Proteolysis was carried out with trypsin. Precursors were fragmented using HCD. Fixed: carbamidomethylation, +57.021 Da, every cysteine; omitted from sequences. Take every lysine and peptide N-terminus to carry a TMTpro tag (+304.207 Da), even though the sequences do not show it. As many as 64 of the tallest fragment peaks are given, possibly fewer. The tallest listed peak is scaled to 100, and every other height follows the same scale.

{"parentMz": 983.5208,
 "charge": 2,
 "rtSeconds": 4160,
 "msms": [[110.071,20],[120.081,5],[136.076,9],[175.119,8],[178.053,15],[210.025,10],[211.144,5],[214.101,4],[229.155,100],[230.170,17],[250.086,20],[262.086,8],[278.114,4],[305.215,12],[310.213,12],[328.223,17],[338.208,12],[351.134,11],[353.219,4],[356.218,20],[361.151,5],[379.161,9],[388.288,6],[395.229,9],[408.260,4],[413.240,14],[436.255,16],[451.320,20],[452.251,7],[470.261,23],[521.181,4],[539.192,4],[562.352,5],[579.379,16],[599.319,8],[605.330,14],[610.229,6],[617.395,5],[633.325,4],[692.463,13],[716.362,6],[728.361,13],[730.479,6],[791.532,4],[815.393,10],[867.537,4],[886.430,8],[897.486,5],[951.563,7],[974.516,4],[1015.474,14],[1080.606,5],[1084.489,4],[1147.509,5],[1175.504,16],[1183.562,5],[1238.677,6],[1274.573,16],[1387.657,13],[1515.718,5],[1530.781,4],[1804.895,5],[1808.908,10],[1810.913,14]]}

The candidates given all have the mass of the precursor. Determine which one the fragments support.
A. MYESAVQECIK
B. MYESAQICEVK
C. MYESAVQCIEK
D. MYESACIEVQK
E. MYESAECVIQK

E, peptide MYESAECVIQK.

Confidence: very strong
Assigned peaks:
- 451.320: y1
- 579.379: y2
- 1175.504: b7
- 436.255: b1
- 1274.573: b8
- 1015.474: b6
- 692.463: y3
- 1387.657: b9
- 728.361: b3
- 305.215: whole tag
- 815.393: b4
- 136.076: imm Y
- 886.430: b5
- 599.319: b2
- 951.563: y5
- 1238.677: y8
- 1515.718: b10
- 1080.606: y6
- 1147.509: a7
- 562.352: y2-17
- 408.260: a1
- 1530.781: y10
- 791.532: y4
- 974.516: precursor-18^2
Another precursor seems to contribute: LAQIHIQQQDQCVAITEESK, charge 3, m/z 983.20; its peaks: b3 617.395, b4 730.479, b5 867.537, y5 897.486